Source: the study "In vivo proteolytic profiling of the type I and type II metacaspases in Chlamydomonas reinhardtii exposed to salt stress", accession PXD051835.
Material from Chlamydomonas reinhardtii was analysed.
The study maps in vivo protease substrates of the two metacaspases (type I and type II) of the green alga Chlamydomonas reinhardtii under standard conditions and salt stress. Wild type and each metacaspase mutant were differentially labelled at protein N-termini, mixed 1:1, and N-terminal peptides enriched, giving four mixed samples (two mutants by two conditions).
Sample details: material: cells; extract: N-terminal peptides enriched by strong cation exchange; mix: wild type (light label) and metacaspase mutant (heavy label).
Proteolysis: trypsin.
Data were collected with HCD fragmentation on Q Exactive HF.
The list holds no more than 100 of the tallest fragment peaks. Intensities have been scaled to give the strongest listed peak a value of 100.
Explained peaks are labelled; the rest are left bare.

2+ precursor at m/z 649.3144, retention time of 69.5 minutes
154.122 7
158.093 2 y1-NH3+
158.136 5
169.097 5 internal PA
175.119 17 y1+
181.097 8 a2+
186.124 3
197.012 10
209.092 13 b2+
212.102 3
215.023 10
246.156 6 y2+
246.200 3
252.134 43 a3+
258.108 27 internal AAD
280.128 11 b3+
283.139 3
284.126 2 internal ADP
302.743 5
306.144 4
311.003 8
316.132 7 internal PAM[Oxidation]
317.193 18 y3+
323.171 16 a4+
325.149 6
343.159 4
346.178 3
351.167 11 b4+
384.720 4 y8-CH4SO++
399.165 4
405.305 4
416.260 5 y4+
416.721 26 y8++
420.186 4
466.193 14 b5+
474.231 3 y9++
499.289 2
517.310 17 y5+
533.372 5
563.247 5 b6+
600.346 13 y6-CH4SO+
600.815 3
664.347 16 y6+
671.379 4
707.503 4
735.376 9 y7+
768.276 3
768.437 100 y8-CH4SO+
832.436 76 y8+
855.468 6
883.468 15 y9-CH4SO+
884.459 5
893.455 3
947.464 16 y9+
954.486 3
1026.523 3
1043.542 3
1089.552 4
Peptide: [Gln->pyro-Glu]-QPAADPAM[Oxidation]TVAAR (99%)
Mods: cyclisation to pyroglutamate on the N-terminus and oxidation on M8
Formula: C54H88N16O19S
Theoretical neutral mass: 1296.6132 Da
Precursor error: +0.8 ppm
Cleavages seen: 11 of 12
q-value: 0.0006
From protein: RecQ-mediated genome instability protein 1 (CHLRE_16g653000v5, A0A2K3CSY7)
Organism: Chlamydomonas reinhardtii
Precursor neutral mass: 1296.614 Da
Residues whose order the peaks leave open: Q1-P2